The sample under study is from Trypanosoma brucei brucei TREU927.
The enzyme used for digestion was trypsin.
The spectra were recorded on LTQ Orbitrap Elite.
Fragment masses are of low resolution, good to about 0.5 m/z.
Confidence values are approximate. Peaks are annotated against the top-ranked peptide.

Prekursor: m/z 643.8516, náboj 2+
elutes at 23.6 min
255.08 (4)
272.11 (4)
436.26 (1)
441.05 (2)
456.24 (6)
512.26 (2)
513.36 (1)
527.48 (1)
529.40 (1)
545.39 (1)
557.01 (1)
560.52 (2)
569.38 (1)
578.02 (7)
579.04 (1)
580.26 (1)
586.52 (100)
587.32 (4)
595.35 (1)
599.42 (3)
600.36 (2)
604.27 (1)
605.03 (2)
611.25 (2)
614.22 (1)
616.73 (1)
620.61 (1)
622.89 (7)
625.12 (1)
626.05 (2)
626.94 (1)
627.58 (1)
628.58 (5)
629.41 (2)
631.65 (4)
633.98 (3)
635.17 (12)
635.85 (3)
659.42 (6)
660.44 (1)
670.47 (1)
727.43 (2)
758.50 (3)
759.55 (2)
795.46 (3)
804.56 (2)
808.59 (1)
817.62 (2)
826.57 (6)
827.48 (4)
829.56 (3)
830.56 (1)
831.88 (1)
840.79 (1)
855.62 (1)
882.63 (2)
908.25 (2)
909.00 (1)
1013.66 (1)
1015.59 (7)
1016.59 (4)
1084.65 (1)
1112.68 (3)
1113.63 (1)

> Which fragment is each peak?
659.42 [y6]; 758.50 [y7]; 829.56 [y8]; 1015.59 [y9]; 586.52 [y10^2]; 272.11 [b2]; 727.43 [b6]; 1112.68 [b10]; 255.08 [b2-NH3]; 635.17 [prec-H2O^2]; 660.44 [y6 iso1]; 759.55 [y7 iso1]; 830.56 [y8 iso1]; 1016.59 [y9 iso1]; 1113.63 [b10 iso1]

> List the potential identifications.
1) DRWAVVQASVR, probability 99%